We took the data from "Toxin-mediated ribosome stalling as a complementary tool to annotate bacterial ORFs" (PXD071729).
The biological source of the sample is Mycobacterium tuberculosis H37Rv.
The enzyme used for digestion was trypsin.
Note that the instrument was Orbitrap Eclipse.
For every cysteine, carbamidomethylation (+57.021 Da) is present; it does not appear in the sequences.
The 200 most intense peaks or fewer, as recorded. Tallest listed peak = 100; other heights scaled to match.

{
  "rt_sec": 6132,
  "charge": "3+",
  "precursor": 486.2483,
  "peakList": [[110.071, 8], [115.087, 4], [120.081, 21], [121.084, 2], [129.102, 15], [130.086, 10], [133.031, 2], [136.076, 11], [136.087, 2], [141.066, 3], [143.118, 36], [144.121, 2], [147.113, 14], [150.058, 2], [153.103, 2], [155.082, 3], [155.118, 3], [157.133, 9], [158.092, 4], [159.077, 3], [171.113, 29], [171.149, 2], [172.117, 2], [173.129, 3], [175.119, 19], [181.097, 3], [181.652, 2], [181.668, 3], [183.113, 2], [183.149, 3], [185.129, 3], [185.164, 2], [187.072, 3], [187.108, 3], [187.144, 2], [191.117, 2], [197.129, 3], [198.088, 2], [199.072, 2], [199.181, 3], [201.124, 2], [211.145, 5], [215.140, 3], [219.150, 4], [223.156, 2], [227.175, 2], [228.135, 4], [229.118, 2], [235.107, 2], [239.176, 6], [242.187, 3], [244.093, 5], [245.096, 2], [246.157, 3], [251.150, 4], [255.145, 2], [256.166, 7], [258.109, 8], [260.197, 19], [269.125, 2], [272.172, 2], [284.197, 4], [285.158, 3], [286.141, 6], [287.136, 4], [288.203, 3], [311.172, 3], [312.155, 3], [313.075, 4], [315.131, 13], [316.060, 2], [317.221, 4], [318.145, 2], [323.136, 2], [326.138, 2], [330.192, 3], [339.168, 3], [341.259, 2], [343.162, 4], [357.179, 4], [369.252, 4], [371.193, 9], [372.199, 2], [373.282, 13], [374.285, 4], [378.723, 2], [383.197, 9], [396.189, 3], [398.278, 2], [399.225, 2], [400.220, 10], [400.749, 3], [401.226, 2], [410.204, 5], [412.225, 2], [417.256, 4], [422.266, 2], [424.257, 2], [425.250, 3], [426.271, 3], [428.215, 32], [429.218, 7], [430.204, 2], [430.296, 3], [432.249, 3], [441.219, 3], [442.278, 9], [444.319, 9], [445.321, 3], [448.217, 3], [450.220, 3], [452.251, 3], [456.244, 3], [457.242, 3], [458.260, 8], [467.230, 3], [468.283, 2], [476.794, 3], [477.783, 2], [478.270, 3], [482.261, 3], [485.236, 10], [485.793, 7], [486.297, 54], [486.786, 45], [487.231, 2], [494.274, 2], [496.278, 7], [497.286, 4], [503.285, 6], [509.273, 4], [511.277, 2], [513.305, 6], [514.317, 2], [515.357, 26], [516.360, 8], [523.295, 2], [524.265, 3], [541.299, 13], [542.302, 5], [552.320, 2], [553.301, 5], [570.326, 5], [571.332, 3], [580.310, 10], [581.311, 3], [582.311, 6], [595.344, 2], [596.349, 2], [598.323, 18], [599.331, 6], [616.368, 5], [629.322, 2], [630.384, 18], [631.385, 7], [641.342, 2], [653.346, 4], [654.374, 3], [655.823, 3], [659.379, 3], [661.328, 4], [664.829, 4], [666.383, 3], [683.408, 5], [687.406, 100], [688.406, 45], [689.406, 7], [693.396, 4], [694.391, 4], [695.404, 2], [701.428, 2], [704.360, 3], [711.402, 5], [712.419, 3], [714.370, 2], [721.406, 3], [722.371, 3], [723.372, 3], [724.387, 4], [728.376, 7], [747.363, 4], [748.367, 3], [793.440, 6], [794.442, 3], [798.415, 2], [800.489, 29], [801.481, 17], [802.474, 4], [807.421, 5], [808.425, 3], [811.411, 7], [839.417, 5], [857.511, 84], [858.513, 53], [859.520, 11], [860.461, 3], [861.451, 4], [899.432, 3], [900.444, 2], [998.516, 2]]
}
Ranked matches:
  QSFAALDAAAQHAR: 90%
Intensity explained: 6%
Organism: Mycobacterium tuberculosis
Residues the ladder does not order: S2-L6, Q11-H12
Ion assignments:
- 110.071: H immonium
- 120.081: F immonium
- 121.084: F immonium isotope
- 158.092: y1-NH3
- 175.119: y1
- 198.088: b2-H2O
- 199.072: b2-NH3
- 246.157: y2
- 511.277: y4
- 582.311: y5
- 653.346: y6
- 655.823: y13-H2O++
- 664.829: y13++
- 724.387: y7
- 839.417: y8
Another precursor seems to contribute: LGLGDAALIK, charge 2, m/z 485.80; its peaks: y1 147.113, b2 171.113, y2 260.197, b3 284.197, y3 373.282, y4 444.319, b5 456.244, y5 515.357, b7 598.323, y6 630.384, y7 687.406, b8 711.402, y8 800.489, y9 857.511